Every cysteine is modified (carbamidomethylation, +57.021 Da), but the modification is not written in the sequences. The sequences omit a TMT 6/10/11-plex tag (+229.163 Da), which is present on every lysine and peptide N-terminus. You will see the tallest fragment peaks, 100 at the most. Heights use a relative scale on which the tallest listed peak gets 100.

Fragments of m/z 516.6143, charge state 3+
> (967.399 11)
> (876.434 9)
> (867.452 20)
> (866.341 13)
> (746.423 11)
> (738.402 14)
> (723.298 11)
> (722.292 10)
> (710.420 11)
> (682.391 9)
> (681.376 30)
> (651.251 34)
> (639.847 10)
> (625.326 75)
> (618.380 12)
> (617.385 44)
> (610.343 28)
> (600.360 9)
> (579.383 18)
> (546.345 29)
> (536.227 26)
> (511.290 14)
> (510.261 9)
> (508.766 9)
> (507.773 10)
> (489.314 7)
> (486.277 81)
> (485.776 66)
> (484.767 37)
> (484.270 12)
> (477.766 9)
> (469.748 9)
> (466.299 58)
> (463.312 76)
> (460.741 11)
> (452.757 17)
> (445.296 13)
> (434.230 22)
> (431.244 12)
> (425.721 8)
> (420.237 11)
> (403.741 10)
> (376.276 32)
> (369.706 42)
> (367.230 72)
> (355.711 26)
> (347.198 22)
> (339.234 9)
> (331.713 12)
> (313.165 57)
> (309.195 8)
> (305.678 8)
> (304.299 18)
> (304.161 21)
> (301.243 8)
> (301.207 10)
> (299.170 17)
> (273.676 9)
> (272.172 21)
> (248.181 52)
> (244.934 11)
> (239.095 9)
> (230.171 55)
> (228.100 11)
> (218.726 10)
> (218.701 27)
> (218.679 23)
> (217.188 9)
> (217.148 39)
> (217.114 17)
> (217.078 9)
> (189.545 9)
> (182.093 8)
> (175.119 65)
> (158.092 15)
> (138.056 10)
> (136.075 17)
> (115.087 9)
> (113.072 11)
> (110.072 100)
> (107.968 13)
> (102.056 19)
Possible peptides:
* HGSNLEAM(ox)SK [near certain]
Mods: oxidation on M8 | Formula: C59[13C]8H112N16[15N]2O21S | Monoisotopic mass: 1546.8179 Da | Mass error: +2.0 ppm | Backbone bonds with an ion: 8 of 9 | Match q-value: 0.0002
Marked peaks:
m/z 102.056: imm. E
m/z 110.072: imm. H
m/z 230.171: whole tag
m/z 273.676: y3-CH4SO^2
m/z 304.161: b4-H2O^2
m/z 305.678: y3^2
m/z 313.165: b4^2
m/z 339.234: a1
m/z 367.230: b1
m/z 369.706: b5^2
m/z 376.276: y1
m/z 425.721: b6-NH3^2
m/z 434.230: b6^2
m/z 445.296: y2-H2O
m/z 460.741: b7-H2O^2
m/z 463.312: y2
m/z 469.748: b7^2
m/z 511.290: b3
m/z 546.345: y3-CH4SO
m/z 610.343: y3
m/z 617.385: y4-CH4SO
m/z 625.326: b4
m/z 681.376: y4
m/z 710.420: a5
m/z 738.402: b5
m/z 746.423: y5-CH4SO
m/z 867.452: b6
Likely also present: HVLTGSADNSCR, 3+, precursor 515.93. Ions: y1 175.119, b2 466.299, y4 536.227, b3 579.383, y5 651.251, y6 722.292, y8 866.341

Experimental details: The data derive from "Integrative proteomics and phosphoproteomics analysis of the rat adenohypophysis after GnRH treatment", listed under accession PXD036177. The sample comes from Rattus norvegicus. Sample details: material: adenohypophysis; multiplexed conditions: negative control and GnRH (gonadorelin) treated. The proteins were cleaved with trypsin. Acquisition: HCD on Q Exactive HF.